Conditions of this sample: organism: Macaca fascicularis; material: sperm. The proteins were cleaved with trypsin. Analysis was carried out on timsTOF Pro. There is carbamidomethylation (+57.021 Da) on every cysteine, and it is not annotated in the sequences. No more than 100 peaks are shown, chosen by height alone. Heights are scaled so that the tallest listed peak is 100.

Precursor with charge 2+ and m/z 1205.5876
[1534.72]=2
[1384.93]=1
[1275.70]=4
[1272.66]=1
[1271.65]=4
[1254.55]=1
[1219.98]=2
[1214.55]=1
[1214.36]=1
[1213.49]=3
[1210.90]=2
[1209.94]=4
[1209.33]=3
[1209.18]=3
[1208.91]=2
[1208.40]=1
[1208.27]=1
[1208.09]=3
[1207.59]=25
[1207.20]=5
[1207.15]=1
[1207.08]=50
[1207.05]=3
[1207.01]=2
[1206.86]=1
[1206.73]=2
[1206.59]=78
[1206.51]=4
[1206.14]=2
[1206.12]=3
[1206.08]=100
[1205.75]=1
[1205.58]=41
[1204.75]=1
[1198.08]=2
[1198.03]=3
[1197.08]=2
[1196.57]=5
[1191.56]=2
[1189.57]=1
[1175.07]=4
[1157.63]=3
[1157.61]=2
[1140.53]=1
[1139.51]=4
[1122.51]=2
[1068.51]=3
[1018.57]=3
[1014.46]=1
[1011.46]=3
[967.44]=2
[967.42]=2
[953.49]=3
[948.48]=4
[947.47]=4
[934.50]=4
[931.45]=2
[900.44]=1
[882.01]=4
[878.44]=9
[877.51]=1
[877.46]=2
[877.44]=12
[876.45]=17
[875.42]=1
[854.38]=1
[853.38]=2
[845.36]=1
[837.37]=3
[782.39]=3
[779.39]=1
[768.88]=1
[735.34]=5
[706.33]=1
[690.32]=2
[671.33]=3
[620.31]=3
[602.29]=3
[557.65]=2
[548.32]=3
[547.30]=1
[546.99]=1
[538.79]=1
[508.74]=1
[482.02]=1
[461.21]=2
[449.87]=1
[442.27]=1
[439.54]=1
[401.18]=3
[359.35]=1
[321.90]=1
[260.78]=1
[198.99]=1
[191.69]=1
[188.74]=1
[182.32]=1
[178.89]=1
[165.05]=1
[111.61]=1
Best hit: YLSSVSSEGTQGGPLAPMTGTIEK
Certainty: 90%
Mods: none
Monoisotopic mass: 2409.1734 Da
Error: -5.3 ppm
Share of listed intensity explained: 39%
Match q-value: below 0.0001
Precursor neutral mass: 2409.161 Da
Labelled peaks: 401.18 internal APMT, 547.30 y5, 706.33 b7-H2O, 779.39 y7, 853.38 b8, 854.38 b8+i, 876.45 y8, 947.47 y9, 948.48 y9+i, 1011.46 b10, 1139.51 b11, 1157.63 y11, 1196.57 parent-H2O^2, 1197.08 parent-H2O^2+i, 1205.58 parent^2, 1206.08 parent^2+i, 1271.65 y13, 1272.66 y13+i, 1534.72 b16